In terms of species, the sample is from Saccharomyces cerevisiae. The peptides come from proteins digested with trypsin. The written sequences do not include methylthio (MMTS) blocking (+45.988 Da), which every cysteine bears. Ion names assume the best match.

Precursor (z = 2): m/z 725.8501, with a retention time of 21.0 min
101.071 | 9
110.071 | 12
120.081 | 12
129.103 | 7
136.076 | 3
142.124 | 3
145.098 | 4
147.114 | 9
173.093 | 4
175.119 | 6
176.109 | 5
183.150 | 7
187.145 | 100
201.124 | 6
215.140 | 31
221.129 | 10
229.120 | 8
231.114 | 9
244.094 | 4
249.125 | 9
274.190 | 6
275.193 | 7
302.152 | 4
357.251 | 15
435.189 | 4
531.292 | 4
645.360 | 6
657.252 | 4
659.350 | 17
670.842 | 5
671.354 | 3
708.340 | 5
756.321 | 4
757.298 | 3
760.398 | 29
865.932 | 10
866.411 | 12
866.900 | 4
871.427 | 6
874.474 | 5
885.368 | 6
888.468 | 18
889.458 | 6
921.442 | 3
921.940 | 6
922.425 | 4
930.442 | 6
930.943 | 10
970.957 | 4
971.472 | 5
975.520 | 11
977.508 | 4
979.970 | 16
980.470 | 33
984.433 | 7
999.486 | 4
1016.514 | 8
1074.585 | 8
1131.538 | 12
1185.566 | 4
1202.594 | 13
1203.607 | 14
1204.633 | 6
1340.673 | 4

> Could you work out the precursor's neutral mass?
The expression (m/z − 1.00728) × 2 evaluates to 1449.686 Da.

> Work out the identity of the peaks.
101.071 Imm-Q | 120.081 Imm-F | 175.119 y(1) | 221.129 a(2) | 231.114 b(2)-H2O | 249.125 b(2) | 302.152 b(3)-H2O | 435.189 b(4) | 531.292 y(4) | 659.350 y(6) | 760.398 y(7) | 871.427 y(8)-NH3 | 888.468 y(8) | 999.486 y(9)-NH3 | 1016.514 y(9) | 1131.538 y(10) | 1185.566 y(11)-NH3 | 1202.594 y(11) | 1203.607 y(11) isotope

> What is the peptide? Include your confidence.
FTADQQTGAENLR
Conf.: 0.99
Probable second peptide in the scan: TIVESSSEHEVTTQSSNPIK, 3+, precursor 725.02. Ions: 147.114 y(1) | 215.140 b(2) | 357.251 y(3) | 645.360 y(6) | 975.520 y(9) | 1074.585 y(10)